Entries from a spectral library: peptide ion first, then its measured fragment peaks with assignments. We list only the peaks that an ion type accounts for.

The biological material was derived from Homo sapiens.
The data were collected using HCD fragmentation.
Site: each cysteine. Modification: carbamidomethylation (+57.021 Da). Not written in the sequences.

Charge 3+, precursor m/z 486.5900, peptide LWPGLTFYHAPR
> 110.0718 | 3.5 <imm(H)>
> 120.0808 | 8.6 <imm(F)>
> 127.0865 | 4.8 <PG-CO internal>
> 136.0755 | 4.3 <imm(Y)>
> 155.0813 | 54.6 <PG internal>
> 159.0911 | 9.9 <imm(W)>
> 175.1186 | 10.0 <y1>
> 268.1647 | 25.6 <PGL internal>
> 272.1746 | 88.0 <y2>
> 300.1702 | 46.8 <b2>
> 343.2065 | 32.0 <y3>
> 369.2104 | 11.4 <PGLT internal>
> 386.8723 | 42.6 <y10+++>
> 395.7023 | 7.0 <y6++>
> 446.2253 | 7.9 <y7++>
> 480.2671 | 56.2 <y4>
> 502.7737 | 14.6 <y8++>
> 531.2816 | 35.9 <y9++>
> 570.7985 | 11.9 <y10-H2O++>
> 579.8065 | 100.0 <y10++>
> 643.3273 | 42.7 <y5>
> 790.3940 | 57.5 <y6>
> 891.4438 | 53.7 <y7>
> 1061.5531 | 28.1 <y9>
Estimated probability: 90%

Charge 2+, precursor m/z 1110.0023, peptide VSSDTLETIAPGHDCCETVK
> 130.0854 | 2.6 <y1-NH3>
> 147.1125 | 11.9 <y1>
> 187.1070 | 2.8 <b2>
> 187.1427 | 3.2 <TL-CO internal>
> 215.1382 | 9.0 <TL internal>
> 217.0818 | 2.5 <DT internal>
> 304.1149 | 5.8 <SDT internal>
> 326.1702 | 3.1 <TLE-H2O internal>
> 330.1647 | 2.8 <DTL internal>
> 344.1809 | 10.5 <TLE internal>
> 347.2285 | 4.3 <y3>
> 389.1613 | 2.9 <b4>
> 391.1438 | 11.3 <SSDT internal>
> 459.2077 | 5.6 <DTLE internal>
> 472.1983 | 9.7 <b5-H2O>
> 490.2139 | 3.1 <b5>
> 585.2798 | 8.4 <b6-H2O>
> 603.2993 | 4.3 <b6>
> 637.2644 | 3.4 <y11++>
> 732.3361 | 5.6 <b7>
> 796.3251 | 16.5 <y6>
> 815.3813 | 16.7 <b8-H2O>
> 833.3797 | 9.4 <b8>
> 911.3545 | 13.0 <y7>
> 928.4609 | 5.6 <b9-H2O>
> 1048.4143 | 5.1 <y8>
> 1101.4968 | 9.3 <prec-NH3++>
> 1105.4290 | 11.3 <y9>
> 1184.4614 | 4.9 <y10-H2O>
> 1202.4896 | 100.0 <y10>
> 1255.5103 | 4.5 <y11-H2O>
> 1273.5237 | 50.2 <y11>
> 1386.5935 | 12.9 <y12>
> 1616.7217 | 4.0 <y14>
Estimated probability: 99%

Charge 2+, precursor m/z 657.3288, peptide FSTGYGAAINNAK
> 120.0811 | 100.0 <imm(F)>
> 129.1024 | 61.6 <y1-H2O>
> 130.0862 | 13.2 <y1-NH3>
> 136.0759 | 54.7 <imm(Y)>
> 147.1127 | 29.3 <y1>
> 200.1041 | 4.8 <GAA internal>
> 201.1225 | 3.4 <y2-NH3>
> 207.1123 | 26.6 <a2>
> 217.0973 | 12.4 <b2-H2O>
> 218.1513 | 4.4 <y2>
> 235.1079 | 6.1 <b2>
> 278.1136 | 3.3 <GYG internal>
> 299.1721 | 4.5 <AIN internal>
> 300.1312 | 4.9 <NNA internal>
> 318.1440 | 4.6 <b3-H2O>
> 332.1928 | 9.5 <y3>
> 429.2081 | 5.0 <y4-NH3>
> 446.2350 | 24.7 <y4>
> 559.3182 | 14.3 <y5>
> 630.3596 | 23.9 <y6>
> 701.3913 | 13.4 <y7>
> 758.4172 | 46.3 <y8>
> 921.4705 | 10.0 <y9>
> 978.4966 | 12.7 <y10>
> 1079.5405 | 5.2 <y11>
> 1166.5815 | 4.0 <y12>
Estimated probability: 99%

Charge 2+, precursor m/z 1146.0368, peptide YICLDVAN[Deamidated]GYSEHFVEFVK
> 110.0713 | 36.2 <imm(H)>
> 120.0806 | 37.3 <imm(F)>
> 129.1021 | 43.6 <y1-H2O>
> 130.0862 | 14.2 <y1-NH3>
> 133.0427 | 59.0 <imm(C(cam))>
> 136.0753 | 50.9 <imm(Y)>
> 147.1125 | 27.3 <y1>
> 201.1228 | 5.4 <LD-CO internal>
> 229.1187 | 5.3 <LD internal>
> 246.1259 | 27.9 <IC-CO internal>
> 246.1805 | 12.0 <y2>
> 249.1591 | 58.1 <a2>
> 274.1213 | 41.6 <IC internal>
> 277.1197 | 6.0 <EF internal>
> 277.1537 | 29.4 <b2>
> 389.1468 | 100.0 <CLD internal>
> 393.2488 | 15.2 <y3>
> 437.1844 | 71.7 <b3>
> 488.2136 | 18.8 <CLDV internal>
> 502.2305 | 11.0 <ICLD internal>
> 522.2859 | 16.7 <y4>
> 621.3584 | 6.8 <y5>
> 665.2955 | 27.0 <b5>
> 671.3306 | 4.8 <y11++>
> 728.8478 | 4.6 <y12++>
> 736.3693 | 4.3 <a6>
> 764.3582 | 14.1 <b6>
> 768.4200 | 13.7 <y6>
> 905.4783 | 18.0 <y7>
> 1121.5646 | 11.6 <y9>
> 1341.6385 | 32.1 <y11>
> 1456.6689 | 38.3 <y12>
> 1509.7017 | 5.8 <y13-H2O>
> 1527.7092 | 41.4 <y13>
> 1609.7311 | 4.2 <y14-NH3>
> 1741.7877 | 6.4 <y15>
> 1854.8597 | 5.4 <y16>
Estimated probability: 99%

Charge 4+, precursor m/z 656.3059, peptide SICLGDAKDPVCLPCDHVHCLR
> 110.0712 | 9.6 <imm(H)>
> 133.0427 | 47.2 <imm(C(cam))>
> 173.1280 | 100.0 <a2>
> 175.1187 | 13.0 <y1>
> 183.1129 | 5.3 <b2-H2O>
> 201.1228 | 20.0 <b2>
> 288.2022 | 4.8 <y2>
> 315.1647 | 5.4 <DAK internal>
> 331.1431 | 4.1 <CLG internal>
> 357.1575 | 9.7 <PVC internal>
> 361.1529 | 16.6 <b3>
> 411.2124 | 5.3 <y6++>
> 446.1714 | 4.5 <CLGD internal>
> 448.2319 | 9.4 <y3>
> 548.7413 | 4.3 <y8++>
> 585.2894 | 22.9 <y4>
> 588.2592 | 3.6 <y9-H2O++>
> 597.2672 | 36.5 <y9++>
> 653.8073 | 8.3 <y10++>
> 684.3619 | 10.3 <y5>
> 716.9951 | 4.4 <y18+++>
> 717.3254 | 9.9 <b7>
> 733.8233 | 10.0 <y11++>
> 754.6890 | 5.8 <y19+++>
> 808.0312 | 5.1 <y20+++>
> 808.3646 | 9.6 <y20+++ isotope>
> 821.4196 | 10.9 <y6>
> 831.8844 | 21.9 <y13++>
> 889.3955 | 6.6 <y14++>
> 936.4417 | 5.3 <y7>
> 953.4388 | 3.6 <y15++>
> 1193.5262 | 26.8 <y9>
Estimated probability: 99%

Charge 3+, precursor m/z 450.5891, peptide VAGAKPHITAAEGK
> 110.0711 | 6.7 <imm(H)>
> 129.0658 | 4.2 <AG internal>
> 129.1022 | 100.0 <y1-H2O>
> 130.0863 | 9.2 <y1-NH3>
> 143.1179 | 36.1 <a2>
> 147.1129 | 16.7 <y1>
> 155.0814 | 4.4 <TA-H2O internal>
> 171.1128 | 14.8 <b2>
> 173.0921 | 3.8 <TA internal>
> 186.1238 | 6.3 <y2-H2O>
> 197.1280 | 8.6 <IT-H2O internal>
> 200.1394 | 10.5 <a3>
> 204.1341 | 27.2 <y2>
> 207.1237 | 2.6 <PH-CO internal>
> 215.1388 | 3.3 <IT internal>
> 226.1190 | 2.9 <TAA-H2O internal>
> 226.1554 | 3.1 <KP internal>
> 228.1341 | 3.0 <b3>
> 235.1187 | 18.2 <PH internal>
> 244.1292 | 3.8 <TAA internal>
> 257.1615 | 3.8 <GAK internal>
> 315.1656 | 9.2 <y3-H2O>
> 333.1766 | 5.5 <y3>
> 348.2020 | 4.8 <PHI internal>
> 404.2148 | 7.0 <y4>
> 413.7248 | 4.2 <y8++>
> 462.2497 | 15.7 <y9++>
> 475.2504 | 9.9 <y5>
> 520.2869 | 5.2 <PHITA internal>
> 526.2974 | 4.7 <y10++>
> 576.2988 | 26.0 <y6>
> 590.3291 | 10.7 <y12++>
> 591.3248 | 7.6 <PHITAA internal>
> 616.8411 | 2.5 <y13-H2O++>
> 625.8458 | 18.7 <y13++>
> 661.3767 | 6.2 <b7>
> 689.3831 | 14.0 <y7>
> 826.4412 | 9.8 <y8>
> 905.4807 | 4.3 <y9-H2O>
> 923.4940 | 41.4 <y9>
Estimated probability: 99%